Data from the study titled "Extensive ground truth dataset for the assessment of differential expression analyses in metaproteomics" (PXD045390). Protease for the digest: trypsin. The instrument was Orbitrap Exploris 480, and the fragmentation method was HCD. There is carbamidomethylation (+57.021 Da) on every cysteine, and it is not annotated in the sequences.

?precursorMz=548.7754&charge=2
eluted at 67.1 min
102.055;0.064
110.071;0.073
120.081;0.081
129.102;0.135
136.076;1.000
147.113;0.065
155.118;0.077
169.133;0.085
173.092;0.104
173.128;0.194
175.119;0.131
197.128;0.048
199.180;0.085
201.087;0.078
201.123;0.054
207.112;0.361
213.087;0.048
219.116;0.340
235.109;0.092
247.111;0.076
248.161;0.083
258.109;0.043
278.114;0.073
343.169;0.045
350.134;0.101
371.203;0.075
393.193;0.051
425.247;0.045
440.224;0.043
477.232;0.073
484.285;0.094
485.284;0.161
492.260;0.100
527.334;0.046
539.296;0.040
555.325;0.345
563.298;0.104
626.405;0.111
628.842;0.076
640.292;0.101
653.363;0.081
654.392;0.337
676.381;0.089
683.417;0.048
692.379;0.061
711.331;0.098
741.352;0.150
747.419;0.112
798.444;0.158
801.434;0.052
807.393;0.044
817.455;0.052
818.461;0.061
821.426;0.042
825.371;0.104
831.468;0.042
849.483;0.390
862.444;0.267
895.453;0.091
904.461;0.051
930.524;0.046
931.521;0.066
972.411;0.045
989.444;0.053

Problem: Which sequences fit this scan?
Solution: AYDALM[Oxidation]QIR
Confidence: 0.99

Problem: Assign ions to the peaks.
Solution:
  175.119 y1
  563.298 y4
  676.381 y5
  747.419 y6
  862.444 y7
  235.109 b2
  350.134 b3
  683.417 y6-CH4SO
  798.444 y7-CH4SO
  207.112 a2
  136.076 immonium Y
Looks chimeric with: RVDLAVYNAYNDTK, 3+, precursor 547.95. Ions: y1 147.113, y2 248.161, b3 371.203, y4 477.232, b4 484.285, b5 555.325, y5 640.292, b6 654.392, y6 711.331, b7 817.455, y7 825.371